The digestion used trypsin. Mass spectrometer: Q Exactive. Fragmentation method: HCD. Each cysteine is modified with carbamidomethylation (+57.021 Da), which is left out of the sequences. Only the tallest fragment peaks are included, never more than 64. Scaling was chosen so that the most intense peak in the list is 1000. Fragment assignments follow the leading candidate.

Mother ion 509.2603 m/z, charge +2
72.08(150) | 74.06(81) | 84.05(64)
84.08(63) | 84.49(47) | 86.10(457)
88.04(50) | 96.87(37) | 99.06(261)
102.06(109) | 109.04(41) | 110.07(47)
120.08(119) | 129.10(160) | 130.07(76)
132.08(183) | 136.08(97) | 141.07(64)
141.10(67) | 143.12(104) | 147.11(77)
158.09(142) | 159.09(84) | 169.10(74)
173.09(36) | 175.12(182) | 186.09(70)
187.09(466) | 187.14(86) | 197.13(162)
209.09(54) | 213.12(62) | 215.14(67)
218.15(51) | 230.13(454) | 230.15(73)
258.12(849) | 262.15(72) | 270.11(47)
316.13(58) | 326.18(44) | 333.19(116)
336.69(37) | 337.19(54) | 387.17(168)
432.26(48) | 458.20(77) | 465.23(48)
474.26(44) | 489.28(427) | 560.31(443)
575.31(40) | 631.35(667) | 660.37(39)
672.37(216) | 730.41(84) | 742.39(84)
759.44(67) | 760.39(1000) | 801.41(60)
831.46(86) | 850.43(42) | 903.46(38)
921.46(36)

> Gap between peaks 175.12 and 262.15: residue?
The gap amounts to 87.03; the matching residue is serine (S) at residue mass 87.03.

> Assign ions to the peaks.
  72.08 imm(V)
  84.05 imm(E-18)
  102.06 imm(E)
  158.09 y1-17
  159.09 imm(W)
  175.12 y1
  230.13 a2
  258.12 b2
  262.15 y2
  316.13 internal WE
  333.19 y3
  387.17 b3
  432.26 y4
  458.20 b4
  465.23 y9-17^2
  489.28 y5
  560.31 y6
  631.35 y7
  742.39 y8-18
  760.39 y8

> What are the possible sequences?
AWEAAGVASR
Estimated confidence: confident

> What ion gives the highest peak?
The peak at m/z 760.39 is y8: the last 8 residues (EAAGVASR), charge 1+.

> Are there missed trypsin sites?
Count: 0.

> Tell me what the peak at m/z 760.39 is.
The signal at m/z 760.39 is annotated y8: the last 8 residues (EAAGVASR), charge 1+.

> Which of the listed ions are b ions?
b2, b3 and b4.